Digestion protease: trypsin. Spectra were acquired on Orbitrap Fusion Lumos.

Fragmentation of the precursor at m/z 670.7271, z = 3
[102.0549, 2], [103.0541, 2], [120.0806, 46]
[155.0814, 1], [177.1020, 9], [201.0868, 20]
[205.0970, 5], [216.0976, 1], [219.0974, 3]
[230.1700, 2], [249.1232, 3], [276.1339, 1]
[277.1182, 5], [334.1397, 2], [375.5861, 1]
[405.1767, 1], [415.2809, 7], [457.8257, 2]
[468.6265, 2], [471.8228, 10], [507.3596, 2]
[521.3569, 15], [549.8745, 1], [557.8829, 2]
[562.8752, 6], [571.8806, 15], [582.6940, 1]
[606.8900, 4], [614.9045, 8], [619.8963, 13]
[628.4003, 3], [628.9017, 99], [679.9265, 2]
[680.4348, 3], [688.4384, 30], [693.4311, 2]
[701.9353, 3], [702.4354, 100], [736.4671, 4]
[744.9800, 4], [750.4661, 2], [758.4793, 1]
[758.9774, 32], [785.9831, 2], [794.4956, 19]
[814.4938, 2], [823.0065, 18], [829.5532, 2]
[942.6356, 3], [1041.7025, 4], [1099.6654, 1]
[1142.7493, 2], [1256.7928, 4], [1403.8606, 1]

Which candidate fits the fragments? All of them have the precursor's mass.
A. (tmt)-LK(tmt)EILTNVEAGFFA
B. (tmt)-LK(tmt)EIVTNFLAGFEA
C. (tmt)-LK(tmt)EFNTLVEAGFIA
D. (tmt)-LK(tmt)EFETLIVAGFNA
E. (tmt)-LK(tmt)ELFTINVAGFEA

The answer is B. Matched b and y fragment ions: 4 for A, 16 for B, 4 for C, 2 for D and 8 for E.

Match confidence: 0.99
Peaks accounted for:
* 102.0549 = imm(E)
* 120.0806 = imm(F)
* 177.1020 = int(GF-CO)
* 201.0868 = y(2)-H2O
* 205.0970 = int(GF)
* 216.0976 = int(TN)
* 219.0974 = y(2)
* 230.1700 = whole tag
* 249.1232 = int(FE-CO)
* 276.1339 = int(AGF)
* 277.1182 = int(FE)
* 334.1397 = int(GFE)
* 405.1767 = y(4)-H2O
* 415.2809 = b(3)(2+)
* 471.8228 = b(4)(2+)
* 521.3569 = b(5)(2+)
* 562.8752 = b(6)-H2O(2+)
* 571.8806 = b(6)(2+)
* 619.8963 = b(7)-H2O(2+)
* 628.9017 = b(7)(2+)
* 693.4311 = b(8)-H2O(2+)
* 702.4354 = b(8)(2+)
* 750.4661 = b(9)-NH3(2+)
* 758.9774 = b(9)(2+)
* 785.9831 = b(10)-NH3(2+)
* 794.4956 = b(10)(2+)
* 814.4938 = b(11)-NH3(2+)
* 823.0065 = b(11)(2+)
* 829.5532 = b(3)
* 942.6356 = b(4)
* 1041.7025 = b(5)
* 1142.7493 = b(6)
* 1256.7928 = b(7)
* 1403.8606 = b(8)